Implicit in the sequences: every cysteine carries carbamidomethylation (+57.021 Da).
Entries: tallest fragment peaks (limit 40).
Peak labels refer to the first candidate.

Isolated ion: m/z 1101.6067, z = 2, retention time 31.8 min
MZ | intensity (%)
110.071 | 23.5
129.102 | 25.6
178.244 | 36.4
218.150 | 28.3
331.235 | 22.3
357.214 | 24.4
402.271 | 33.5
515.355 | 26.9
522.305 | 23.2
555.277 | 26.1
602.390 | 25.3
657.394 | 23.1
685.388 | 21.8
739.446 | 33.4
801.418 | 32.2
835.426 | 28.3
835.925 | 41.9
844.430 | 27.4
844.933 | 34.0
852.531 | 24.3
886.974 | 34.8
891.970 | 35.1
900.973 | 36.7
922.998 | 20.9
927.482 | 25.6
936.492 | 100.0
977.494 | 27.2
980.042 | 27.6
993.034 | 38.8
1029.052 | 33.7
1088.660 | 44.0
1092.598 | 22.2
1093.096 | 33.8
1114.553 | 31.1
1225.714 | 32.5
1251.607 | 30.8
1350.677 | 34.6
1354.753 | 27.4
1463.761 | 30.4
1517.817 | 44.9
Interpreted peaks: 110.071 H immonium, 129.102 y1-18, 218.150 y2, 331.235 y3, 357.214 b3, 402.271 y4, 515.355 y5, 555.277 b5-17, 602.390 y6, 657.394 a6, 685.388 b6, 739.446 y7, 835.426 b14-18(2+), 835.925 b14-17(2+), 844.430 b14(2+), 844.933 b14(2+) 13C, 852.531 y8, 891.970 b15-18(2+), 900.973 b15(2+), 927.482 b16-18(2+), 936.492 b16(2+), 977.494 b8, 980.042 y17(2+), 993.034 b17(2+), 1029.052 y18-17(2+), 1088.660 y10, 1092.598 parent-18(2+), 1093.096 parent-17(2+), 1114.553 b9, 1225.714 y11, 1251.607 b10, 1350.677 b11, 1354.753 y12, 1463.761 b12, 1517.817 y13
Ranked matches:
  KDITNLYEHHVLHSLAIAK: 99%
Modified residues: none
Molecular formula: C100H160N28O28
Monoisotopic mass: 2201.1957 Da
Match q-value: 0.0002
Protein: Ribosomal RNA small subunit methyltransferase G (rsmG, A0A2G8I8A8)
Protein positions: 40-58
Organism: Prevotella intermedia
Residues the ladder does not order: K1-D2, T4-L6, A18-K19

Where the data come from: The origin of the sample is Prevotella intermedia ATCC 25611 = DSM 20706. Experimental condition: strain: ATCC 25611. The peptides come from proteins digested with trypsin. The measurements used Orbitrap Fusion Lumos as the mass spectrometer and HCD for fragmentation.